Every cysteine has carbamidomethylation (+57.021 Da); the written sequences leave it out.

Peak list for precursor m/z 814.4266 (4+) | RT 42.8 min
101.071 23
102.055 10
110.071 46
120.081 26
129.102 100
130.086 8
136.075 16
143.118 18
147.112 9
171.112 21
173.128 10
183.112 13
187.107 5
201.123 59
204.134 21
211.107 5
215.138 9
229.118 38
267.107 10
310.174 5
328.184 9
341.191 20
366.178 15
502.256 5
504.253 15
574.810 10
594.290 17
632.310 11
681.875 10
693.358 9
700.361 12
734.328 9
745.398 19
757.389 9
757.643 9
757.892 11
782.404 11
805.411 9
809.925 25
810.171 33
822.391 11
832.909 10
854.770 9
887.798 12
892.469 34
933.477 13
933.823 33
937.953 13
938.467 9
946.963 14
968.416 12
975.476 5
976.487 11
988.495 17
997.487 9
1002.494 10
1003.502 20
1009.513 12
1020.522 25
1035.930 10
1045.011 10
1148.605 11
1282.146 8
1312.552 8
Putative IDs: {"EVVEHVEPLRPYESLDTLKQFLQYHGK": "99%"}
Modified residues: none
Calculated mass: 3253.6772 Da
Share of listed intensity explained: 80%
Backbone bonds with an ion: 18 of 26
From protein: EF-hand domain-containing family member C2 (EFHC2, Q5JST6)
Location: 202-228
Protein's organism: Homo sapiens
Precursor neutral mass: 3253.677 Da
Residues whose order the peaks leave open: E1-V2, P8-S14, L15-D16
Matched peaks: 101.071 (immonium Q), 102.055 (a1), 110.071 (immonium H), 120.081 (immonium F), 129.102 (y1-18), 130.086 (y1-17), 136.075 (immonium Y), 147.112 (y1), 187.107 (y2-17), 201.123 (a2), 204.134 (y2), 211.107 (b2-18), 215.138 (int TL), 229.118 (b2), 267.107 (int EH), 310.174 (b3-18), 328.184 (b3), 341.191 (y3), 502.256 (y8-17^2), 504.253 (y4), 574.810 (y9^2), 594.290 (b5), 632.310 (y5), 681.875 (y11^2), 693.358 (b6), 745.398 (y6), 757.389 (y25^4), 757.643 (y25^4 isotope), 757.892 (y25^4 2nd isotope), 809.925 (p-18^4), 810.171 (p-17^4), 822.391 (b7), 832.909 (b14^2), 854.770 (y21^3), 887.798 (y22^3), 892.469 (y7), 933.477 (y23^3), 937.953 (b16-18^2), 938.467 (b16-17^2), 946.963 (b16^2), 976.487 (y16-18^2), 988.495 (b17-18^2), 997.487 (b17^2), 1003.502 (y8-17), 1009.513 (y25^3), 1020.522 (y8), 1045.011 (b18-18^2), 1148.605 (y9)

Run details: The sample comes from Homo sapiens. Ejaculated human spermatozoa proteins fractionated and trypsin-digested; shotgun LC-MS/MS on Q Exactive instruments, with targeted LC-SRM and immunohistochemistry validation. Sample details: material: ejaculated spermatozoa. Protease for the digest: trypsin. Fragment ions were generated by HCD.